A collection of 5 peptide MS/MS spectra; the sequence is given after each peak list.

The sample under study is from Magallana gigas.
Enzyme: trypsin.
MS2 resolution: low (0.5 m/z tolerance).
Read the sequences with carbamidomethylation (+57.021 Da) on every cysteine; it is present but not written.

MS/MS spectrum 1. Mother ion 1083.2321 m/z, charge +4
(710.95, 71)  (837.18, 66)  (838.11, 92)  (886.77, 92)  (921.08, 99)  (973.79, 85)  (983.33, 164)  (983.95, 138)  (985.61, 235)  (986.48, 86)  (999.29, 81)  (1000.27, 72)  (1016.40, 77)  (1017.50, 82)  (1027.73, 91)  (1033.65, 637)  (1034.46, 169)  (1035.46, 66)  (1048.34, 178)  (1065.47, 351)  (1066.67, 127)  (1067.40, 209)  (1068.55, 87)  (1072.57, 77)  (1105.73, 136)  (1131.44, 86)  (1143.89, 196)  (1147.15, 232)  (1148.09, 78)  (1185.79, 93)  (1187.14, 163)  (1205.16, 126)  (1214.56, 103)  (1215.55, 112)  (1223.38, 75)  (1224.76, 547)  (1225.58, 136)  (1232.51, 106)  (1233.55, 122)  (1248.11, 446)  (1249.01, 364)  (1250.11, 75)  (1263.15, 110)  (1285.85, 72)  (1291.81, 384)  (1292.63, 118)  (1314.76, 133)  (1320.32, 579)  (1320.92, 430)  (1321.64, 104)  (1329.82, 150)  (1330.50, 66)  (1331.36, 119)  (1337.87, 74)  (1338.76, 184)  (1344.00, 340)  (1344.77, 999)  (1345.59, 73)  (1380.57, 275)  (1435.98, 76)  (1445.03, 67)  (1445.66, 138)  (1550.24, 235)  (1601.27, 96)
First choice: NWASSLDELDTPIETYSDYCPTVAAGTDKHEYTSYSSR [very likely]
Calculated mass: 4328.8968 Da
Precursor mass error: +0.6 ppm
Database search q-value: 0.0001
Marked peaks:
(710.95, 71)(y19^3)  (837.18, 66)(unknown)  (838.11, 92)(unknown)  (886.77, 92)(unknown)  (921.08, 99)(unknown)  (973.79, 85)(unknown)  (983.33, 164)(unknown)  (983.95, 138)(unknown)  (985.61, 235)(y18^2)  (986.48, 86)(unknown)  (999.29, 81)(unknown)  (1000.27, 72)(unknown)  (1016.40, 77)(b9)  (1017.50, 82)(unknown)  (1027.73, 91)(unknown)  (1033.65, 637)(y27^3)  (1034.46, 169)(unknown)  (1035.46, 66)(unknown)  (1048.34, 178)(unknown)  (1065.47, 351)(y19^2)  (1066.67, 127)(unknown)  (1067.40, 209)(y28^3)  (1068.55, 87)(unknown)  (1072.57, 77)(unknown)  (1105.73, 136)(y29^3)  (1131.44, 86)(b10)  (1143.89, 196)(unknown)  (1147.15, 232)(y20^2)  (1148.09, 78)(unknown)  (1185.79, 93)(unknown)  (1187.14, 163)(unknown)  (1205.16, 126)(unknown)  (1214.56, 103)(b11-H2O)  (1215.55, 112)(b11-NH3)  (1223.38, 75)(unknown)  (1224.76, 547)(y32^3)  (1225.58, 136)(unknown)  (1232.51, 106)(b11)  (1233.55, 122)(unknown)  (1248.11, 446)(y22^2)  (1249.01, 364)(unknown)  (1250.11, 75)(unknown)  (1263.15, 110)(unknown)  (1285.85, 72)(unknown)  (1291.81, 384)(unknown)  (1292.63, 118)(unknown)  (1314.76, 133)(unknown)  (1320.32, 579)(y35^3)  (1320.92, 430)(unknown)  (1321.64, 104)(unknown)  (1329.82, 150)(y23^2 or b23^2)  (1330.50, 66)(unknown)  (1331.36, 119)(unknown)  (1337.87, 74)(unknown)  (1338.76, 184)(unknown)  (1344.00, 340)(y36^3)  (1344.77, 999)(unknown)  (1345.59, 73)(unknown)  (1380.57, 275)(unknown)  (1435.98, 76)(unknown)  (1445.03, 67)(y25^2)  (1445.66, 138)(unknown)  (1550.24, 235)(unknown)  (1601.27, 96)(b29^2)

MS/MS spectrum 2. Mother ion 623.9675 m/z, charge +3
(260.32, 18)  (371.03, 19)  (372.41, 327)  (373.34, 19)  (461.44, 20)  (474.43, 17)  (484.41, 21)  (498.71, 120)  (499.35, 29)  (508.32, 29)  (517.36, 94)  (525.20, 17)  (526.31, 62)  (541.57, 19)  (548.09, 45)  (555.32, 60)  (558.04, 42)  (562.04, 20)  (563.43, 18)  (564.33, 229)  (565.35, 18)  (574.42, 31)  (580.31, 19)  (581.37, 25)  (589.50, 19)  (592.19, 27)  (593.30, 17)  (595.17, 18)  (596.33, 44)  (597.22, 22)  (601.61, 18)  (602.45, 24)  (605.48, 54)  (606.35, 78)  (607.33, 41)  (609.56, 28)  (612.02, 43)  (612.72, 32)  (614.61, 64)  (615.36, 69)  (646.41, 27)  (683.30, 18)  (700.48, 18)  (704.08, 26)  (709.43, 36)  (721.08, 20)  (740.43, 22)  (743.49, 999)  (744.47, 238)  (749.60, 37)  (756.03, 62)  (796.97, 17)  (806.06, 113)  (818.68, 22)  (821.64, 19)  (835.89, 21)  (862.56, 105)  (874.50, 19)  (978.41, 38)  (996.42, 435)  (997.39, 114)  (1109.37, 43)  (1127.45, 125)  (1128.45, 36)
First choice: QQTFGFDDGMPCILLK [near certain]
Calculated mass: 1868.8801 Da
Precursor mass error: +0.3 ppm
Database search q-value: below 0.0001
Marked peaks:
(260.32, 18)(unknown)  (371.03, 19)(unknown)  (372.41, 327)(y6^2)  (373.34, 19)(unknown)  (461.44, 20)(unknown)  (474.43, 17)(unknown)  (484.41, 21)(unknown)  (498.71, 120)(b9^2)  (499.35, 29)(unknown)  (508.32, 29)(unknown)  (517.36, 94)(unknown)  (525.20, 17)(unknown)  (526.31, 62)(unknown)  (541.57, 19)(unknown)  (548.09, 45)(unknown)  (555.32, 60)(unknown)  (558.04, 42)(unknown)  (562.04, 20)(unknown)  (563.43, 18)(unknown)  (564.33, 229)(b10^2)  (565.35, 18)(unknown)  (574.42, 31)(unknown)  (580.31, 19)(unknown)  (581.37, 25)(y10^2)  (589.50, 19)(unknown)  (592.19, 27)(unknown)  (593.30, 17)(unknown)  (595.17, 18)(unknown)  (596.33, 44)(unknown)  (597.22, 22)(unknown)  (601.61, 18)(unknown)  (602.45, 24)(unknown)  (605.48, 54)(unknown)  (606.35, 78)(unknown)  (607.33, 41)(unknown)  (609.56, 28)(unknown)  (612.02, 43)(unknown)  (612.72, 32)(b11^2)  (614.61, 64)(unknown)  (615.36, 69)(unknown)  (646.41, 27)(y5)  (683.30, 18)(unknown)  (700.48, 18)(unknown)  (704.08, 26)(unknown)  (709.43, 36)(b6)  (721.08, 20)(unknown)  (740.43, 22)(unknown)  (743.49, 999)(y6)  (744.47, 238)(y6 13C)  (749.60, 37)(unknown)  (756.03, 62)(unknown)  (796.97, 17)(unknown)  (806.06, 113)(b14^2)  (818.68, 22)(unknown)  (821.64, 19)(unknown)  (835.89, 21)(unknown)  (862.56, 105)(b15^2 or y15-H2O^2)  (874.50, 19)(unknown)  (978.41, 38)(b9-H2O)  (996.42, 435)(b9)  (997.39, 114)(b9 13C)  (1109.37, 43)(unknown)  (1127.45, 125)(b10)  (1128.45, 36)(b10 13C)

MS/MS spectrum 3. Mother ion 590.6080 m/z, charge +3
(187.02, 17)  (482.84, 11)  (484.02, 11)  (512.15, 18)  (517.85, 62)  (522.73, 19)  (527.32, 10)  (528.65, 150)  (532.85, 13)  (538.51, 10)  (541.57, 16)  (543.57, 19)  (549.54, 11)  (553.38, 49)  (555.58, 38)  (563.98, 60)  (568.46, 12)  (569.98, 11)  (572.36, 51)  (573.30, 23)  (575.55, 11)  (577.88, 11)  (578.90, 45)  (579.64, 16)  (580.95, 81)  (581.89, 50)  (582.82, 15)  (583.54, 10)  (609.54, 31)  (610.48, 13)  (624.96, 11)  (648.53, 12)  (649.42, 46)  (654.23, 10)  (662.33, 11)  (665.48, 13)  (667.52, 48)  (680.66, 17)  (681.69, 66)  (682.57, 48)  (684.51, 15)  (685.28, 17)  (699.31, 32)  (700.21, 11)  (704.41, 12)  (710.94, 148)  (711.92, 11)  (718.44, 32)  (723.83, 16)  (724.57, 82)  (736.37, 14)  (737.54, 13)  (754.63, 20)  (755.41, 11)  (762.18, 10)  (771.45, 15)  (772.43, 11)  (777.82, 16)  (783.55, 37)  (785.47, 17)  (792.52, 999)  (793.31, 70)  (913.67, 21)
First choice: SVYSDIAFCHAMVNR [very likely]
Calculated mass: 1768.8025 Da
Precursor mass error: -0.2 ppm
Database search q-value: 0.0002
Marked peaks:
(187.02, 17)(unknown)  (482.84, 11)(unknown)  (484.02, 11)(unknown)  (512.15, 18)(unknown)  (517.85, 62)(y8^2)  (522.73, 19)(unknown)  (527.32, 10)(unknown)  (528.65, 150)(y13^3)  (532.85, 13)(unknown)  (538.51, 10)(unknown)  (541.57, 16)(unknown)  (543.57, 19)(unknown)  (549.54, 11)(unknown)  (553.38, 49)(y9^2)  (555.58, 38)(unknown)  (563.98, 60)(unknown)  (568.46, 12)(unknown)  (569.98, 11)(unknown)  (572.36, 51)(y5-H2O)  (573.30, 23)(unknown)  (575.55, 11)(unknown)  (577.88, 11)(unknown)  (578.90, 45)(unknown)  (579.64, 16)(unknown)  (580.95, 81)(unknown)  (581.89, 50)(unknown)  (582.82, 15)(unknown)  (583.54, 10)(unknown)  (609.54, 31)(unknown)  (610.48, 13)(unknown)  (624.96, 11)(unknown)  (648.53, 12)(unknown)  (649.42, 46)(unknown)  (654.23, 10)(unknown)  (662.33, 11)(unknown)  (665.48, 13)(unknown)  (667.52, 48)(y11^2)  (680.66, 17)(unknown)  (681.69, 66)(unknown)  (682.57, 48)(unknown)  (684.51, 15)(unknown)  (685.28, 17)(unknown)  (699.31, 32)(unknown)  (700.21, 11)(unknown)  (704.41, 12)(unknown)  (710.94, 148)(y12^2)  (711.92, 11)(unknown)  (718.44, 32)(b7-H2O)  (723.83, 16)(unknown)  (724.57, 82)(unknown)  (736.37, 14)(unknown)  (737.54, 13)(unknown)  (754.63, 20)(unknown)  (755.41, 11)(unknown)  (762.18, 10)(unknown)  (771.45, 15)(unknown)  (772.43, 11)(unknown)  (777.82, 16)(unknown)  (783.55, 37)(y13-H2O^2)  (785.47, 17)(unknown)  (792.52, 999)(y13^2)  (793.31, 70)(unknown)  (913.67, 21)(unknown)

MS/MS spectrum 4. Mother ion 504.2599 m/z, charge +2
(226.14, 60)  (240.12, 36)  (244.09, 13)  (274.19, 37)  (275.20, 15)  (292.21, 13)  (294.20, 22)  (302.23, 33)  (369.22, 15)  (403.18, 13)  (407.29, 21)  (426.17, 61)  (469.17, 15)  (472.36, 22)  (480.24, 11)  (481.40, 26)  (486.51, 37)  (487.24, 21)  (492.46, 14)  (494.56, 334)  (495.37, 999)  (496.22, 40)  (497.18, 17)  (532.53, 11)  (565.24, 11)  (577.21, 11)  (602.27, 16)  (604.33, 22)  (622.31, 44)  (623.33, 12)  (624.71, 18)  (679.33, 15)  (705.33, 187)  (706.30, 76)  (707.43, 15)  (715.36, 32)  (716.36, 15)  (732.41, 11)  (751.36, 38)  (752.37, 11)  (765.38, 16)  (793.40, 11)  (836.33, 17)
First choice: QQEGASLFK [near certain]
Calculated mass: 1006.5084 Da
Precursor mass error: -3.1 ppm
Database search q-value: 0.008
Marked peaks:
(226.14, 60)(unknown)  (240.12, 36)(b2-NH3)  (244.09, 13)(unknown)  (274.19, 37)(y5-H2O^2)  (275.20, 15)(unknown)  (292.21, 13)(unknown)  (294.20, 22)(y2)  (302.23, 33)(unknown)  (369.22, 15)(unknown)  (403.18, 13)(unknown)  (407.29, 21)(y3)  (426.17, 61)(b4-NH3)  (469.17, 15)(unknown)  (472.36, 22)(unknown)  (480.24, 11)(unknown)  (481.40, 26)(unknown)  (486.51, 37)(unknown)  (487.24, 21)(unknown)  (492.46, 14)(unknown)  (494.56, 334)(unknown)  (495.37, 999)(precursor-H2O^2)  (496.22, 40)(unknown)  (497.18, 17)(unknown)  (532.53, 11)(unknown)  (565.24, 11)(unknown)  (577.21, 11)(unknown)  (602.27, 16)(unknown)  (604.33, 22)(y6-H2O)  (622.31, 44)(y6)  (623.33, 12)(y6 13C)  (624.71, 18)(unknown)  (679.33, 15)(unknown)  (705.33, 187)(unknown)  (706.30, 76)(unknown)  (707.43, 15)(unknown)  (715.36, 32)(unknown)  (716.36, 15)(unknown)  (732.41, 11)(unknown)  (751.36, 38)(y7)  (752.37, 11)(y7 13C)  (765.38, 16)(unknown)  (793.40, 11)(unknown)  (836.33, 17)(unknown)

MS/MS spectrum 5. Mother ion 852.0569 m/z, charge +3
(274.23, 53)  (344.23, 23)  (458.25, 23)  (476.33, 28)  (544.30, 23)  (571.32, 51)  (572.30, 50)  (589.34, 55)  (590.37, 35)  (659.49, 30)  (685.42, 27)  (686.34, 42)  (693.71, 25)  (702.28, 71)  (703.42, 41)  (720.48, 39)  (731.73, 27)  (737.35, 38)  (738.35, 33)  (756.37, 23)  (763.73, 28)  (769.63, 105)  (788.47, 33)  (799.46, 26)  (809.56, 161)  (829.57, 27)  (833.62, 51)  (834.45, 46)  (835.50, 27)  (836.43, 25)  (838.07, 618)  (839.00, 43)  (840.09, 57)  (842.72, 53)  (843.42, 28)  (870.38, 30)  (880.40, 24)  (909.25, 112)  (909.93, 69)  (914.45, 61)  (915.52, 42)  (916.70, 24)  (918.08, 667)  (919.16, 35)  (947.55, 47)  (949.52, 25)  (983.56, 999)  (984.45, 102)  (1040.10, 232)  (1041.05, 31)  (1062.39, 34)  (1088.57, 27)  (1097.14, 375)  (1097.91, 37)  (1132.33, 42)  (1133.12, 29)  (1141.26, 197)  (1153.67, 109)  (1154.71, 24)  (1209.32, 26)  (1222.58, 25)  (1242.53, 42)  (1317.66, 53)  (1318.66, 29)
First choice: FTINLMCGPYDGSDIALHCDVR [near certain]
Calculated mass: 2553.1451 Da
Precursor mass error: +1.5 ppm
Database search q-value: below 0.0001
Marked peaks:
(274.23, 53)(y2)  (344.23, 23)(unknown)  (458.25, 23)(b4-H2O)  (476.33, 28)(b4)  (544.30, 23)(unknown)  (571.32, 51)(b5-H2O)  (572.30, 50)(unknown)  (589.34, 55)(b5)  (590.37, 35)(unknown)  (659.49, 30)(unknown)  (685.42, 27)(b12^2)  (686.34, 42)(y5)  (693.71, 25)(unknown)  (702.28, 71)(unknown)  (703.42, 41)(unknown)  (720.48, 39)(b6)  (731.73, 27)(unknown)  (737.35, 38)(unknown)  (738.35, 33)(unknown)  (756.37, 23)(unknown)  (763.73, 28)(unknown)  (769.63, 105)(y20^3)  (788.47, 33)(unknown)  (799.46, 26)(y6)  (809.56, 161)(y14^2)  (829.57, 27)(unknown)  (833.62, 51)(unknown)  (834.45, 46)(unknown)  (835.50, 27)(unknown)  (836.43, 25)(unknown)  (838.07, 618)(y15^2)  (839.00, 43)(unknown)  (840.09, 57)(unknown)  (842.72, 53)(unknown)  (843.42, 28)(unknown)  (870.38, 30)(y7)  (880.40, 24)(b7)  (909.25, 112)(unknown)  (909.93, 69)(unknown)  (914.45, 61)(unknown)  (915.52, 42)(unknown)  (916.70, 24)(unknown)  (918.08, 667)(y16^2)  (919.16, 35)(unknown)  (947.55, 47)(unknown)  (949.52, 25)(unknown)  (983.56, 999)(y8)  (984.45, 102)(y8 13C)  (1040.10, 232)(y18^2)  (1041.05, 31)(unknown)  (1062.39, 34)(unknown)  (1088.57, 27)(unknown)  (1097.14, 375)(y19^2)  (1097.91, 37)(unknown)  (1132.33, 42)(unknown)  (1133.12, 29)(unknown)  (1141.26, 197)(b20^2)  (1153.67, 109)(y20^2)  (1154.71, 24)(unknown)  (1209.32, 26)(unknown)  (1222.58, 25)(unknown)  (1242.53, 42)(y11)  (1317.66, 53)(unknown)  (1318.66, 29)(unknown)